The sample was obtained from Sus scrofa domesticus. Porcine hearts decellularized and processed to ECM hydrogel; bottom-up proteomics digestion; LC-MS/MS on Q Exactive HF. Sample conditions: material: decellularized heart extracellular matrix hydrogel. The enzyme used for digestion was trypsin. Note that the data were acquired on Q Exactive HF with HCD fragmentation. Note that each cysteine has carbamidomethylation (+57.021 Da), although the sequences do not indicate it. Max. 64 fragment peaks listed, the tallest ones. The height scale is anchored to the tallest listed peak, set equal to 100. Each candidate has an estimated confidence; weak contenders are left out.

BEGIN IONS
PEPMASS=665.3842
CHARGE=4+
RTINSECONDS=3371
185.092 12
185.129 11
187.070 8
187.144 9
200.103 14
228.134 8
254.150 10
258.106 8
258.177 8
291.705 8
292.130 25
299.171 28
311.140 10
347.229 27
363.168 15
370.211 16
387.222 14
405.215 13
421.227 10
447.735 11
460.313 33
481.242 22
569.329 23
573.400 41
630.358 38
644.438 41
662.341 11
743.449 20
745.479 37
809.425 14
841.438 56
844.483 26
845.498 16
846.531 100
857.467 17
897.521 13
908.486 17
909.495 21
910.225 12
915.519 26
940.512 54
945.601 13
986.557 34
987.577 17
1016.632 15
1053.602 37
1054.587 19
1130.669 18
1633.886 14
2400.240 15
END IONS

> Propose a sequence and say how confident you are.
  VKLDQAGEVLYQALNAVTTAILTVK [99%]

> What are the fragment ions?
- 347.23: y3
- 460.31: y4
- 573.40: y5
- 644.44: y6
- 745.48: y7
- 846.53: y8
- 945.60: y9
- 1016.63: y10
- 1130.67: y11
- 841.44: b8
- 421.23: b8^2
- 940.51: b9
- 1053.60: b10
- 857.47: b16^2
- 185.13: int AL
- 187.07: int GE
- 200.10: int QA
- 228.13: int LN
- 292.13: int YQ
- 299.17: int ALN
- 363.17: int YQA
- 370.21: int ALNA
- 387.22: int TTAI
- 405.22: int LYQ